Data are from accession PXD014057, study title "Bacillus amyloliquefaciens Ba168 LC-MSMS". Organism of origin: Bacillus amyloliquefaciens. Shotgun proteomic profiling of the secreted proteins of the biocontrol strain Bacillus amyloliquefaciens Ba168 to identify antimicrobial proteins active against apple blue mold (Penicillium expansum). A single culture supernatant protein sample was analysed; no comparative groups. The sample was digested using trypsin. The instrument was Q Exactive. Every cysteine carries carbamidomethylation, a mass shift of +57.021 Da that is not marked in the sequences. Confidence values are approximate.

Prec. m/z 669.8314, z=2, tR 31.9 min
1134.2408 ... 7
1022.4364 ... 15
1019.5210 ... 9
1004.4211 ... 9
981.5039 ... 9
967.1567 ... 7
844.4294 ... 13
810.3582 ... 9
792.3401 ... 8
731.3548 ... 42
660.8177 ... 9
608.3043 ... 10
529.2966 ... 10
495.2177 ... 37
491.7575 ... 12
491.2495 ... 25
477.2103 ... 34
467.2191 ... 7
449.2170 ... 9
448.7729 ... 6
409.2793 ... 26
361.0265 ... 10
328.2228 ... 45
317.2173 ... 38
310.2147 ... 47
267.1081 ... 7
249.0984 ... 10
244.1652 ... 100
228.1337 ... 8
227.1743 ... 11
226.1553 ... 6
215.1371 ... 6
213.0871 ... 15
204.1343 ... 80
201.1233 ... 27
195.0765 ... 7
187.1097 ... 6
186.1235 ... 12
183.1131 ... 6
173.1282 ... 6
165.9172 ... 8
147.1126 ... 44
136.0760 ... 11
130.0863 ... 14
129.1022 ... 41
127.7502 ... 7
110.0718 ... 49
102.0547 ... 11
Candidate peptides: {"EVEHIDSPDIGK": "toss-up, 50%", "EVEHLDSPDIGK": "toss-up, 50%"}
I/L variants: identical fragment masses.
Measured neutral mass: 1337.648 Da
Matched peaks for the first candidate:
y1 147.1126
y2 204.1343
y3 317.2173
y5 529.2966
y7 731.3548
y8 844.4294
y9 981.5039
y9^2+ 491.2495
b4 495.2177
b5 608.3043
b7 810.3582
b9 1022.4364
y1-H2O 129.1022
y1-NH3 130.0863
y2-H2O 186.1235
y2-NH3 187.1097
b4-H2O 477.2103
b7-H2O 792.3401
b9-H2O 1004.4211
a1 102.0547
a2 201.1233
precursor-H2O^2+ 660.8177
internal PD 213.0871
internal EH-H2O 249.0984
internal EH 267.1081
immonium H 110.0718